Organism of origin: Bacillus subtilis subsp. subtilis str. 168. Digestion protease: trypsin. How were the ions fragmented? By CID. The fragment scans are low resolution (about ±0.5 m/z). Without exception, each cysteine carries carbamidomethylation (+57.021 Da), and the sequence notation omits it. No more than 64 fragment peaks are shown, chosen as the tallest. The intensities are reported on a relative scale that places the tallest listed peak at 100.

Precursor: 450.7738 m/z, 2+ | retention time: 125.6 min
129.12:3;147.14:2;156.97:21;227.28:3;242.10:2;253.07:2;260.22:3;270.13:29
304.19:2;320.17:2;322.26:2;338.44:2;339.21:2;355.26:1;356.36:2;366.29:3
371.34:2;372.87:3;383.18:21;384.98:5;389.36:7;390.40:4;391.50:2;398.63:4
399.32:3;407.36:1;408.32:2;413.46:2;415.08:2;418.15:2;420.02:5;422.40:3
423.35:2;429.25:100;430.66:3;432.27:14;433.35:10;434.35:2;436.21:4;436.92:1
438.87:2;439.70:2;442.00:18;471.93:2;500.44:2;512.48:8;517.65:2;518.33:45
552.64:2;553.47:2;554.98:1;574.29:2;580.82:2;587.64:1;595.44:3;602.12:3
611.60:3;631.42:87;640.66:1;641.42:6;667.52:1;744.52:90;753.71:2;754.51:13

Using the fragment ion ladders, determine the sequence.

The precursor ion at m/z 450.7738 carries charge 2+, so its neutral mass is 899.533 Da.

y ladder as read from the C-terminus, with water plus a proton (19.018) as the base:
y1 147.14: +128.12 = K/Q
y2 260.22: +113.08 = L/I
y3 389.36: +129.14 = E
y4 518.33: +128.97 = E
y5 631.42: +113.09 = L/I
y6 744.52: +113.10 = L/I
From the last y ion to the intact peptide (MH+): 156.02 = a gap consistent with R, or G + V

The b ladder begins at 1.007 (a proton) and is read from the N-terminus:
b ion 156.97: +155.96 = a gap consistent with R, or G + V
b ion 270.13: +113.16 = L/I
b ion 383.18: +113.05 = L/I
b ion 512.48: +129.30 = E
b ion 641.42: +128.94 = E
b ion 754.51: +113.09 = L/I
The last b ion falls 128.02 short of MH+ minus water, which corresponds to K/Q

Reading, N- to C-terminus: <155.96>LLEEL(K/Q) (unresolved stretches are given as masses). Read L as L or I.

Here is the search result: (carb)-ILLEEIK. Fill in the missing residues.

The gap of 155.96 is (carb)-I, calculated 156.090.
Its calculated mass is 899.533 Da, and the precursor gives 899.533.

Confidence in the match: probable, 90%
Ion assignments: 147.14: y1; 156.97: b1; 260.22: y2; 270.13: b2; 372.87: y6^2; 383.18: b3; 389.36: y3; 442.00: precursor-18^2; 512.48: b4; 518.33: y4; 631.42: y5; 641.42: b5; 744.52: y6; 754.51: b6